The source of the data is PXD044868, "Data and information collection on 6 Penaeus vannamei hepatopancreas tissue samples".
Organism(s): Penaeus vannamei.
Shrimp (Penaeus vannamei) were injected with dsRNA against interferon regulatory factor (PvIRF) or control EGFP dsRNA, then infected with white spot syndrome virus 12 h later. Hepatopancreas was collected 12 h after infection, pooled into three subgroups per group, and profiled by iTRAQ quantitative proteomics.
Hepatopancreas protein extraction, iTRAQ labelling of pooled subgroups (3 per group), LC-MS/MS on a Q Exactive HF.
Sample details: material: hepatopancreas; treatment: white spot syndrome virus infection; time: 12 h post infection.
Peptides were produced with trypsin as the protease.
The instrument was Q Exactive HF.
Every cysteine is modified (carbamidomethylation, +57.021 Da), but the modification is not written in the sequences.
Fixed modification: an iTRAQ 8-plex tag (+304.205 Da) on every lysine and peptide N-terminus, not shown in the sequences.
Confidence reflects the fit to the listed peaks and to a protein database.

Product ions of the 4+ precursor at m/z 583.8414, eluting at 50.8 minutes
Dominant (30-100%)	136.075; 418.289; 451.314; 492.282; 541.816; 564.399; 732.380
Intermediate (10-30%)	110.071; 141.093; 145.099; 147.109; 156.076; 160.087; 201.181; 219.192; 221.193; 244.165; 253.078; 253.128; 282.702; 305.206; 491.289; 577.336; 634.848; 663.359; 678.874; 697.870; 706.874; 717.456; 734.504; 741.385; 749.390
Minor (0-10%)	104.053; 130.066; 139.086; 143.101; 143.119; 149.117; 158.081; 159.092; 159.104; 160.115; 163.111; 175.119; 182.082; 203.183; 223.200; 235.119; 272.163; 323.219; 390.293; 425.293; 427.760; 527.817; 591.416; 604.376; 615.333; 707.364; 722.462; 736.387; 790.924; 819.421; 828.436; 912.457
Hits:
* WILHEVADGSSVGIIK (0.99)
PTMs: only the fixed ones
Molecular formula: C93[13C]14H174N26[15N]2O29
Explained intensity: 46%
Residues the ladder does not order: S11-V12
Peak assignments: 451.31 (y1), 564.40 (y2), 492.28 (b5^2+), 541.82 (b6^2+), 634.85 (b8^2+), 741.39 (b11-H2O^2+), 697.87 (b10-H2O^2+), 663.36 (b9^2+), 110.07 (immonium H), 577.34 (b7^2+), 734.50 (y4), 282.70 (y2^2+), 706.87 (b10^2+), 491.29 (b1), 717.46 (b3), 604.38 (b2), 828.44 (b13^2+), 427.76 (b4^2+), 159.09 (immonium W), 819.42 (b13-H2O^2+), 790.92 (b12-H2O^2+)